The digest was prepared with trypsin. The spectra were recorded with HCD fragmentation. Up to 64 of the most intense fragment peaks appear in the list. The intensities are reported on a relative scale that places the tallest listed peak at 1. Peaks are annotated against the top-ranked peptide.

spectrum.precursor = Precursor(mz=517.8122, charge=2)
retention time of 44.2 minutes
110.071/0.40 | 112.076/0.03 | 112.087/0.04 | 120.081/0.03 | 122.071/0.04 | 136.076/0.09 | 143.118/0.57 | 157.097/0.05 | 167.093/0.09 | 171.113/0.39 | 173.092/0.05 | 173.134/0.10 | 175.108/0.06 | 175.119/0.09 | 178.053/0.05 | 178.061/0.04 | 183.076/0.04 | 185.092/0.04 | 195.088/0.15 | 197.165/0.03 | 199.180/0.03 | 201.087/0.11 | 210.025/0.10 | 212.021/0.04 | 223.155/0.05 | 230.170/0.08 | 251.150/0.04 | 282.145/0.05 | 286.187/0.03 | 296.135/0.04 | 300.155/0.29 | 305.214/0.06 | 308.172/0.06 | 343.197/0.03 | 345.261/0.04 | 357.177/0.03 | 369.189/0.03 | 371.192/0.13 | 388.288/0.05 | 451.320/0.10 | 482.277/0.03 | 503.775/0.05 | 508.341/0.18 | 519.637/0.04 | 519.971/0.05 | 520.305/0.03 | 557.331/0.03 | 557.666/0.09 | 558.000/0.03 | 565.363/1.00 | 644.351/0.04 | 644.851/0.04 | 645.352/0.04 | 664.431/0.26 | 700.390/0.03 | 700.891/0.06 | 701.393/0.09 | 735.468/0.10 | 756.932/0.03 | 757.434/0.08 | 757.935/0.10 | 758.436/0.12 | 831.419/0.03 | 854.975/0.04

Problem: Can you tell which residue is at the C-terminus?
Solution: It is lysine (K).

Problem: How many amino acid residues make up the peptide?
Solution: 8 residues.

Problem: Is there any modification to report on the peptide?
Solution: Yes. On the peptide: a TMTpro tag on K8.

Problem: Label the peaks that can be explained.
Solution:
y1+ +K[TMTpro] 451.32
y2+ +G 508.34
y3+ +G 565.36
y4+ +V 664.43
y5+ +A 735.47
b2+ +GI 171.11
b3+ +E 300.16
b4+ +A 371.19
b3-H2O+ 282.15
a2+ 143.12
a4+ 343.20
int VG 157.10
int EA-CO 173.09
int EA-H2O 183.08
int EA 201.09
int EAVG 357.18
cleaved tag 305.21

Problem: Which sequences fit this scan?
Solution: GIEAVGGK[TMTpro]
Confidence: 0.99

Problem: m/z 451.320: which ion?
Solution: The signal at m/z 451.320 corresponds to y1+, namely the last residue (K), charge 1+.

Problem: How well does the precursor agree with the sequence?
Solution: The theoretical value, m/z 517.8119, yields a relative error of +0.6 ppm.

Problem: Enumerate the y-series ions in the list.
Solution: y1, y2, y3, y4 and y5.